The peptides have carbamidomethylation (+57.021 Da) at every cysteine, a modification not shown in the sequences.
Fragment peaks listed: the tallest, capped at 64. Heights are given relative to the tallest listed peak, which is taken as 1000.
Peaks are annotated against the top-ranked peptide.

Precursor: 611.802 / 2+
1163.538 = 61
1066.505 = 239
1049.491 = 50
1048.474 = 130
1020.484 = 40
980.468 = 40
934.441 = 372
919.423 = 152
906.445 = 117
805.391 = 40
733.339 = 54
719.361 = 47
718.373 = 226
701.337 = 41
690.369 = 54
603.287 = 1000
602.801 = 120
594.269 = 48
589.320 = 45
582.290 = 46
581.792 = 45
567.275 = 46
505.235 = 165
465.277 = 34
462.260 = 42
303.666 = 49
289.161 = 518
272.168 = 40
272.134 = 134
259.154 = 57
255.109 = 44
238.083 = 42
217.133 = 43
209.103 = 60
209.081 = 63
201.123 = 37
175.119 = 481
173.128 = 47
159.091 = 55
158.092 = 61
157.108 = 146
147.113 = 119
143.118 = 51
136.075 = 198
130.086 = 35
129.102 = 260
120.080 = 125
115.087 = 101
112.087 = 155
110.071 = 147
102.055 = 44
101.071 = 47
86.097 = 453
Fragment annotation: 175.119 y1, 289.161 y2, 505.235 y4, 733.339 y6, 919.423 y7, 1066.505 y8, 589.320 b4, 718.373 b5, 805.391 b6, 934.441 b7, 1048.474 b8, 157.108 y1-H2O, 158.092 y1-NH3, 272.134 y2-NH3, 701.337 b5-NH3, 462.260 a3, 690.369 a5, 906.445 a7, 1020.484 a8, 602.801 precursor-H2O++, 603.287 precursor-NH3++, 102.055 immonium E, 112.087 immonium R-NH3, 120.080 immonium F, 159.091 immonium W
Suggested sequence: RFWVESENR
Assignment confidence: 0.99
Formula: C54H79N17O16
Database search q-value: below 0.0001
Neutral mass: 1221.589 Da

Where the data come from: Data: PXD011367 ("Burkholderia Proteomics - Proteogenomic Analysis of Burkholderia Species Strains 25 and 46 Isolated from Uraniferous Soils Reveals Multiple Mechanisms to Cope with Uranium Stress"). The material is from Burkholderia sp. H5.7(2011). Sample conditions: strain: SRS-46; genome: SAMN08567954; material: cells; treatment: uranyl nitrate; dose: 1000 µM uranium; time: 1 day; medium: 4 M medium with 0.04% yeast extract. Digest: trypsin. Mass spectrometer used: Q Exactive.